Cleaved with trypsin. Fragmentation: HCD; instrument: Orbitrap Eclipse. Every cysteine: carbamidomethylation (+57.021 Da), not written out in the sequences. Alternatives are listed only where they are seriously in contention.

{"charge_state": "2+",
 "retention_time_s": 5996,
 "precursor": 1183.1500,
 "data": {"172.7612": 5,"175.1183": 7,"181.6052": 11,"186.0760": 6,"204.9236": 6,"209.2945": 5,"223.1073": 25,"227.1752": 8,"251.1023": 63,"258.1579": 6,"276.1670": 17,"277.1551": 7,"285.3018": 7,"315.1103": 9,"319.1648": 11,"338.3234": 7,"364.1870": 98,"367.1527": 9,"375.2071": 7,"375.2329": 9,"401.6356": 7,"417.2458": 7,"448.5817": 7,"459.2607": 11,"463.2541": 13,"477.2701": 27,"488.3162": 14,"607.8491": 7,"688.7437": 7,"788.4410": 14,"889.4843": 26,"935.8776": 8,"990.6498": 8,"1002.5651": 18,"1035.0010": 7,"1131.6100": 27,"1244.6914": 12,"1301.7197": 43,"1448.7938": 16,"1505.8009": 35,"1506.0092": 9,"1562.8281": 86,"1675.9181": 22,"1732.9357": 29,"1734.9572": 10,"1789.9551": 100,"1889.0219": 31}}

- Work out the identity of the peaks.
    1789.9551 y17
  364.1870 b3
  1562.8281 y14
  251.1023 b2
  1301.7197 y11
  1505.8009 y13
  1889.0219 y18
  1732.9357 y16
  477.2701 b4
  1131.6100 y9
  889.4843 y7
  223.1073 a2
  1675.9181 y15
  1002.5651 y8
  276.1670 y2
  1448.7938 y12
  488.3162 y4
  788.4410 y6
  1244.6914 y10
  459.2607 b4-H2O
  375.2329 y3
  227.1752 int(IL)
  277.1551 int(YI)
  175.1183 y1
  258.1579 y2-H2O

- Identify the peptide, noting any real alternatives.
  SYILVGGLGGFGLELTNWLVTR (confidence 99%)

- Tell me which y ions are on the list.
  y1, y2, y3, y4, y6, y7, y8, y9, y10, y11, y12, y13, y14, y15, y16, y17 and y18.